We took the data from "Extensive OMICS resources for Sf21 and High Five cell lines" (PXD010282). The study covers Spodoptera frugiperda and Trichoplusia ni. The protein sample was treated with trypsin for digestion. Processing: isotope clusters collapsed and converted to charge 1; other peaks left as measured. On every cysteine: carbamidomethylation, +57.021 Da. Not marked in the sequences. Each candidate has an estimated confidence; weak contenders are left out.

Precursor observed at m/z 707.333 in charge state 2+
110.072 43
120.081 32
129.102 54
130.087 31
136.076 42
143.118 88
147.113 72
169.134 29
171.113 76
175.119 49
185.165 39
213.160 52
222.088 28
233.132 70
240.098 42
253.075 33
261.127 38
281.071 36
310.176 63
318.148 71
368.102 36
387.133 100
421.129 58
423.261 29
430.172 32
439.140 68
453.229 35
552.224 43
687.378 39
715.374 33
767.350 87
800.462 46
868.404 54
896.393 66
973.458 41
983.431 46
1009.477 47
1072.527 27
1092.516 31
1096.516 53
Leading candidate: GLM(ox)LDSNDELYK, 0.99
Formula: C60H96N14O23S
Theoretical neutral mass: 1412.6493 Da
Cleavages seen: 7 of 11
Observed mass: 1412.651 Da
Termini: one end was not made by the enzyme
Order taken from the database: G1-L2, S6-E9
Marked peaks: 147.113 y1, 310.176 y2, 423.261 y3, 868.404 y7, 983.431 y8, 1096.516 y9, 171.113 b2, 318.148 b3, 129.102 y1-18, 130.087 y1-17, 143.118 a2, 136.076 immonium Y